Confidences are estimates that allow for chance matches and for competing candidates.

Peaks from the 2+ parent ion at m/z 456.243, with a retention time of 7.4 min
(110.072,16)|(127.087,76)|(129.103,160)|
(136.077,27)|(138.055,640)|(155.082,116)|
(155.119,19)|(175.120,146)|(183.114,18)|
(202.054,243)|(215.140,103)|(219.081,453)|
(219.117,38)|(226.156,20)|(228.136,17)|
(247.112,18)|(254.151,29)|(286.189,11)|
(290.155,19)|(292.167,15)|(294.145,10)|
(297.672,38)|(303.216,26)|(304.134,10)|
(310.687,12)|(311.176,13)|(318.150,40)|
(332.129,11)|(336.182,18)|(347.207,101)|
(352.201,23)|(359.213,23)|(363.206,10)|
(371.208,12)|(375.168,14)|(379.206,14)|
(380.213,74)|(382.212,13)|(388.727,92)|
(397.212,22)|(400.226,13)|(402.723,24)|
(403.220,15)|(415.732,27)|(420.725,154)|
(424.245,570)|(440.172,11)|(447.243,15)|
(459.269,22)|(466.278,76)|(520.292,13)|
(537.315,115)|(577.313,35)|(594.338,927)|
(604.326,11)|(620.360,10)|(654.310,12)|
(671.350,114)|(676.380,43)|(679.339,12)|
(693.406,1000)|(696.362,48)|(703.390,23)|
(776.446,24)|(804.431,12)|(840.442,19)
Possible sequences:
* AM[Oxidation]VGAYKR (99%)
Modified residues: oxidation on M2
Share of listed intensity explained: 69%
Backbone bonds with an ion: 7 of 7
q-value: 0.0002
Source protein: Probable membrane transporter protein (SAMN02745219_00220, A0A1M6APR0)
Location: 102-109
Measured neutral mass: 910.471 Da
Peak assignments:
ion	m/z
Y immonium	136.077
b(2)-CH4SO	155.082
y(1)	175.120
b(2)	219.081
int(M[Oxidation]V-CO)	219.117
int(VGA)	228.136
int(M[Oxidation]V)	247.112
b(3)-CH4SO	254.151
y(2)-NH3	286.189
a(3)	290.155
int(YK)	292.167
y(5)(2+)	297.672
y(2)	303.216
int(M[Oxidation]VG)	304.134
b(3)	318.150
y(6)(2+)	347.207
int(AYK)	363.206
b(4)	375.168
b(5)-CH4SO	382.212
y(7)-CH4SO(2+)	388.727
y(7)(2+)	420.725
precursor-CH4SO(2+)	424.245
precursor-H2O(2+)	447.243
y(3)	466.278
y(4)-NH3	520.292
y(4)	537.315
y(5)-NH3	577.313
y(5)	594.338
y(6)-NH3	676.380
y(6)	693.406
y(7)-CH4SO	776.446
y(7)	840.442

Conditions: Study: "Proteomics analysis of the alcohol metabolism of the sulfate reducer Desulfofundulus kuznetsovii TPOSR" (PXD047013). Material from Desulfofundulus sp. TPOSR was analysed. Sample details: strain: TPOSR (DSM 110707); genome: GCF_011393055.1; material: cells; treatment: lactate (20 mM) as electron donor; time: mid-exponential phase. Digested with trypsin. The peptide ions were fragmented by HCD; the mass spectrometer was Orbitrap Exploris 480.